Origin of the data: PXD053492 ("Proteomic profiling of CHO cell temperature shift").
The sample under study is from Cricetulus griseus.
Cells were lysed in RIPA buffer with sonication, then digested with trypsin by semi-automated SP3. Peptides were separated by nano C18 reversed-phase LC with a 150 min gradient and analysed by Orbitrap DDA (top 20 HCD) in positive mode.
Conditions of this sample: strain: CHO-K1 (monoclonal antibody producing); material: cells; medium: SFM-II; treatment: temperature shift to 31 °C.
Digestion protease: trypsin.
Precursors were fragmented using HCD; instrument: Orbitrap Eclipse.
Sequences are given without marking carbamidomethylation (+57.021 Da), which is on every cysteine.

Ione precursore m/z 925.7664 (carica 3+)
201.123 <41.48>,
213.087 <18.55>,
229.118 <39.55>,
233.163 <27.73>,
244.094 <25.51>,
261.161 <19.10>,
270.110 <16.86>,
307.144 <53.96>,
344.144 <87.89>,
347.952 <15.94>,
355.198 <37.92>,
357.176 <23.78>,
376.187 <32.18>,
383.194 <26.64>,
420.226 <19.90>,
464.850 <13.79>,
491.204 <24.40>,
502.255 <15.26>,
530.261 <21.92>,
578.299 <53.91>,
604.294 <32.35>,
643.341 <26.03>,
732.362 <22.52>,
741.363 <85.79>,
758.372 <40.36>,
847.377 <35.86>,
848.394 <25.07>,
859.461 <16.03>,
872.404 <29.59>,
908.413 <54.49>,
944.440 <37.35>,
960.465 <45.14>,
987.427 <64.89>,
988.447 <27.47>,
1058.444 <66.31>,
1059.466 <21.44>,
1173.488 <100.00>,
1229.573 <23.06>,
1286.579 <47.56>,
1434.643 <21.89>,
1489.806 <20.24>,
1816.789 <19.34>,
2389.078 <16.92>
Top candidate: DLDFLQDIPDGLFLDADMYSALCK 99%
PTMs: only the fixed ones
Error: -1.6 ppm
Matched intensity: 78%
Cleavages seen: 17 of 23
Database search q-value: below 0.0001
Measured neutral mass: 2774.277 Da
Residues the ladder does not order: D1-L2, P9-G11, L12-F13, S20-A21, C23-K24
Peak identities: {"307.144": "y2", "420.226": "y3", "578.299": "y5", "741.363": "y6", "872.404": "y7", "987.427": "y8", "1058.444": "y9", "1173.488": "y10", "1286.579": "y11", "908.413": "y16++", "229.118": "b2", "344.144": "b3", "491.204": "b4", "604.294": "b5", "732.362": "b6", "847.377": "b7", "960.465": "b8", "1229.573": "b11", "201.123": "a2", "213.087": "int(PD)", "233.163": "int(FL-CO)", "244.094": "int(QD)", "261.161": "int(FL)", "270.110": "int(PDG)", "357.176": "int(LQD)", "376.187": "int(LDF)", "383.194": "int(IPDG)", "530.261": "int(PDGLF)", "643.341": "int(PDGLFL)"}